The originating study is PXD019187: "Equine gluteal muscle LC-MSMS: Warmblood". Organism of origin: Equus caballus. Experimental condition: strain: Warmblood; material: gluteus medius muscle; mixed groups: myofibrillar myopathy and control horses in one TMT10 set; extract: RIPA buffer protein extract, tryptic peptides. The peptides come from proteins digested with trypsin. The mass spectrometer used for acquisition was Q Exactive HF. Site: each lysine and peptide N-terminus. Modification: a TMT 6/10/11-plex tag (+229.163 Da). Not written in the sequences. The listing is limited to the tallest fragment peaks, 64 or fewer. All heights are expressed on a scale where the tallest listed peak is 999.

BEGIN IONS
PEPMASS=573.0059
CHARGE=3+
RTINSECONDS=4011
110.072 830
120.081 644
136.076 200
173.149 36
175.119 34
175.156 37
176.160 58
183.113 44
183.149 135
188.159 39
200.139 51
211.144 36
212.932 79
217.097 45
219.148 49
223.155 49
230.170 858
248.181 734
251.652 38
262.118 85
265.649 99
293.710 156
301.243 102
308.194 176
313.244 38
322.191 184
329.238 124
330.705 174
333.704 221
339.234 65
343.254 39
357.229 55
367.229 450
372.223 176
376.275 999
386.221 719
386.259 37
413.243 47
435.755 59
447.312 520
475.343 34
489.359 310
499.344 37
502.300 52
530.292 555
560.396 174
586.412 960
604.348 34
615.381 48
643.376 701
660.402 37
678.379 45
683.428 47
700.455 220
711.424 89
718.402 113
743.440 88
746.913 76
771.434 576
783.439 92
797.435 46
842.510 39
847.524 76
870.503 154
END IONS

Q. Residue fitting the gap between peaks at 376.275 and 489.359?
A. Difference 113.084, in line with leucine or isoleucine (L/I) (residue mass 113.084).

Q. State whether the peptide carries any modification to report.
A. None to report.

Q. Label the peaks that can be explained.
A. y1+ +K (376.275), y2+ +I (489.359), y3+ +P (586.412), y3++ (293.710), y4+ +N (700.455), y5+ +F (847.524), b1+ +H (367.229), b2+ +Y (530.292), b2++ (265.649), b3+ +L (643.376), b3++ (322.191), b4+ +Q (771.434), b4++ (386.221), b5+ +V (870.503), b5++ (435.755), y4-NH3+ (683.428), a1+ (339.234), a2+ (502.300), a3+ (615.381), a4+ (743.440), a5+ (842.510), internal PI-CO (183.149), internal PI (211.144), internal FN (262.118), H immonium (110.072), F immonium (120.081), Y immonium (136.076), intact tag (230.170)

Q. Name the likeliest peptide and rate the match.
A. HYLQVFNPIK
Reliability: 99%

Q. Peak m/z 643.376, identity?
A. Ion b3+ is the peak at m/z 643.376: the first 3 residues (HYL), charge 1+.

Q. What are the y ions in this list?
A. y1, y2, y3, y4 and y5.